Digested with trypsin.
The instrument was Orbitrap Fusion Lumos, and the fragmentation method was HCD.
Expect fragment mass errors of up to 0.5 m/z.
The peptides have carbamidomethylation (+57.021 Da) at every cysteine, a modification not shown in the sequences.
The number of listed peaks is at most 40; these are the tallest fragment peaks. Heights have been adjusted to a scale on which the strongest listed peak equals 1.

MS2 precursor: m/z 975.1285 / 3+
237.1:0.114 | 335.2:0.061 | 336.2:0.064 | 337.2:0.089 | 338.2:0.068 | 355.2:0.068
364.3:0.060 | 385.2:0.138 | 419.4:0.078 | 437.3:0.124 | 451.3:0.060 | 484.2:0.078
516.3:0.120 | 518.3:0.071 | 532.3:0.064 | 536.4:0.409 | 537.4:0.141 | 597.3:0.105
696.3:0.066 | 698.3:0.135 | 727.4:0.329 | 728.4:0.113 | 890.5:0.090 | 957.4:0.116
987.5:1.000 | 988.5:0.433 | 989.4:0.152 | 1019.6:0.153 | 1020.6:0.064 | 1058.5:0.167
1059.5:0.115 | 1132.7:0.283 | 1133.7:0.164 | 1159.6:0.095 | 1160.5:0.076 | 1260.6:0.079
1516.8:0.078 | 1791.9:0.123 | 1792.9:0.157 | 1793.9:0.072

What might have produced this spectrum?
HVTVVPEQELPDGDFTTAPYPNPEDR - 0.99

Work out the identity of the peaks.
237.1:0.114 [b2] | 335.2:0.061 [unassigned] | 336.2:0.064 [unassigned] | 337.2:0.089 [unassigned] | 338.2:0.068 [unassigned] | 355.2:0.068 [y6-H2O^2]
364.3:0.060 [y6^2] | 385.2:0.138 [unassigned] | 419.4:0.078 [unassigned] | 437.3:0.124 [b4] | 451.3:0.060 [unassigned] | 484.2:0.078 [unassigned]
516.3:0.120 [y4] | 518.3:0.071 [b5-H2O] | 532.3:0.064 [unassigned] | 536.4:0.409 [b5] | 537.4:0.141 [b5 isotope] | 597.3:0.105 [unassigned]
696.3:0.066 [unassigned] | 698.3:0.135 [unassigned] | 727.4:0.329 [y6] | 728.4:0.113 [y6 isotope] | 890.5:0.090 [y7 or b8] | 957.4:0.116 [unassigned]
987.5:1.000 [y8] | 988.5:0.433 [y8 isotope] | 989.4:0.152 [unassigned] | 1019.6:0.153 [b9] | 1020.6:0.064 [b9 isotope] | 1058.5:0.167 [y9]
1059.5:0.115 [y9 isotope] | 1132.7:0.283 [b10] | 1133.7:0.164 [b10 isotope] | 1159.6:0.095 [y10] | 1160.5:0.076 [y10 isotope] | 1260.6:0.079 [y11]
1516.8:0.078 [b14] | 1791.9:0.123 [y16] | 1792.9:0.157 [y16 isotope] | 1793.9:0.072 [unassigned]

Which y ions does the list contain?
y4, y6, y8, y9, y10, y11 and y16.

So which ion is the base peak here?
The ion y8 accounts for m/z 987.5: the last 8 residues (PYPNPEDR), charge 1+.

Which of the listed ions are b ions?
b2, b4, b5, b9, b10 and b14.